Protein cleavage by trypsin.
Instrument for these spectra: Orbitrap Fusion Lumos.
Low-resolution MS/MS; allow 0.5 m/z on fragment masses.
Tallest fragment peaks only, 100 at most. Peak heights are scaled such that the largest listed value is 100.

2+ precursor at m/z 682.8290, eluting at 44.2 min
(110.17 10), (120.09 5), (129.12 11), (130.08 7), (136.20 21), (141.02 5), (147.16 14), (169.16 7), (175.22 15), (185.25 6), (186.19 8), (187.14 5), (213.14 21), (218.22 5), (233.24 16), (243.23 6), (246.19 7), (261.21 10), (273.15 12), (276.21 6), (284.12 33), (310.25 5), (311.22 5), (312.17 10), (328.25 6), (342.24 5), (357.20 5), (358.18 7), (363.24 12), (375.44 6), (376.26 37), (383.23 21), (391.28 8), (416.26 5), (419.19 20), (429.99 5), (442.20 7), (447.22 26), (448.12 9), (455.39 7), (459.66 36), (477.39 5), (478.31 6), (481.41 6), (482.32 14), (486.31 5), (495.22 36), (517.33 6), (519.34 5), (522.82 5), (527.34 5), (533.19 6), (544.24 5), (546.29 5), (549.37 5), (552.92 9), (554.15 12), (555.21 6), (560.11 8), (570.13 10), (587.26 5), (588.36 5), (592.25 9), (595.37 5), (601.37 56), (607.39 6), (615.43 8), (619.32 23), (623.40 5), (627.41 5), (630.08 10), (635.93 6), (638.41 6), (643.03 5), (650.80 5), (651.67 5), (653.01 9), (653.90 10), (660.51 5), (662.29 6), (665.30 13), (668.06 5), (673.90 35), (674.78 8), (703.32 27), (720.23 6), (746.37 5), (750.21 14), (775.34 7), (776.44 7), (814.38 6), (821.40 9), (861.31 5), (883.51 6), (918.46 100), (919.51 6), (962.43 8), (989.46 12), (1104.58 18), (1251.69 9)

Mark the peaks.
- y1 +R, 175.22
- y2 +H, 312.17
- y3 +A, 383.23
- y4 +V, 482.32
- y5 +H, 619.32
- y7 +AM, 821.40
- y8 +P, 918.46
- y8^2+, 459.66
- y9 +A, 989.46
- y9^2+, 495.22
- y10 +D, 1104.58
- y10^2+, 552.92
- b2 +YP, 261.21
- b3 +D, 376.26
- b4 +A, 447.22
- b5 +P, 544.24
- b6 +A, 615.43
- b7 +M, 746.37
- b8 +H, 883.51
- b2-H2O, 243.23
- b3-H2O, 358.18
- a2, 233.24
- a4, 419.19
- y5-H2O or y11^2+, 601.37
- prec-H2O^2+, 673.90
- imm H, 110.17
- b4 iso1, 448.12
- y8 iso1, 919.51

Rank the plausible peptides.
YPDAPAMHVAHR (0.99)

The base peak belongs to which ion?
m/z 918.46 is y8: the last 8 residues (PAMHVAHR), charge 1+.

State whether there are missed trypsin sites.
No missed cleavages.

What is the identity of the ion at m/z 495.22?
The peak at m/z 495.22 comes from y9^2+, that is, the last 9 residues (APAMHVAHR), charge 2+.

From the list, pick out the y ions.
y1, y2, y3, y4, y5, y7, y8, y9 and y10.